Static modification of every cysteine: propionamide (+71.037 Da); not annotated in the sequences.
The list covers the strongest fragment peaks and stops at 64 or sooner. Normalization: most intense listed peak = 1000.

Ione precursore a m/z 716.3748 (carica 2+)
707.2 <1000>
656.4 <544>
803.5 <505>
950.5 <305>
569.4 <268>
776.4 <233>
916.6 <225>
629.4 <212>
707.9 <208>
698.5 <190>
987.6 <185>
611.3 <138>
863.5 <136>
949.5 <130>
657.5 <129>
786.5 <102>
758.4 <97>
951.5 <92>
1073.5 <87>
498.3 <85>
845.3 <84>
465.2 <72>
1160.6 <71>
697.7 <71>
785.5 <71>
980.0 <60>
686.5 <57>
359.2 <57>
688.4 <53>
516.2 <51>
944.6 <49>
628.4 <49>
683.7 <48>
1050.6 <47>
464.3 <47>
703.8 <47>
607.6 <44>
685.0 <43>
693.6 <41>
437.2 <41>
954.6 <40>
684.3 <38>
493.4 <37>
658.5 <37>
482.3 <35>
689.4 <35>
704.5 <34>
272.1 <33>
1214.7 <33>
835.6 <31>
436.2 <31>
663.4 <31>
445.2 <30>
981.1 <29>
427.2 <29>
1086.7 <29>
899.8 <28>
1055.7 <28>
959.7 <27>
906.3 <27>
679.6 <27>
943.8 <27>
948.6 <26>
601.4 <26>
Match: ESEVALFSPISPR
Assignment confidence: confident
Theoretical neutral mass: 1430.7405 Da
Mass error: -3.8 ppm
Matched intensity: 65%
Bond coverage: 8 of 12
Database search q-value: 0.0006
From protein: DUF4132 domain-containing protein (CD630_03400, Q18D80)
Position in protein: 1124-1136
Order not fixed by the main ion series: E1-E3, P9-I10, P12-R13
What each peak is: {"y2": 272.1, "y3": 359.2, "b4-H2O": 427.2, "b4": 445.2, "b5-H2O": 498.3, "b5": 516.2, "y5": 569.4, "a6": 601.4, "b6-H2O": 611.3, "b6": 629.4, "y6": 656.4, "y6 13C": 657.5, "precursor-H2O^2+": 707.2, "b7-H2O": 758.4, "b7": 776.4, "y7-H2O": 785.5, "y7-NH3": 786.5, "y7": 803.5, "b8": 863.5, "y8": 916.6, "y9": 987.6, "b10-H2O": 1055.7, "b10": 1073.5, "y10": 1086.7, "b11": 1160.6}

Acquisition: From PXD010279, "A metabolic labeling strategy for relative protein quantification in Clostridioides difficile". Sample organism: Clostridioides difficile 630. The study establishes 15N metabolic labeling for relative protein quantification in Clostridioides difficile 630Δerm. Cytosolic proteomes of cells grown in complex medium (BHI) and two minimal media (CDMM, CDCM), harvested in late exponential and early stationary phase in biological triplicates, were spiked with a 15N-labelled heavy standard and compared with label-free quantification (NSAF, LFQ). Sample details: strain: 630Δerm; material: cells; extract: cytosolic protein fraction; medium: brain heart infusion (BHI) complex medium; time: late exponential phase; internal standard: 15N-labelled cells grown on 15N-CDCM. Protease for the digest: trypsin. Fragmentation by CID; spectra measured on LTQ Orbitrap Velos. Fragment m/z values are accurate only to about 0.5.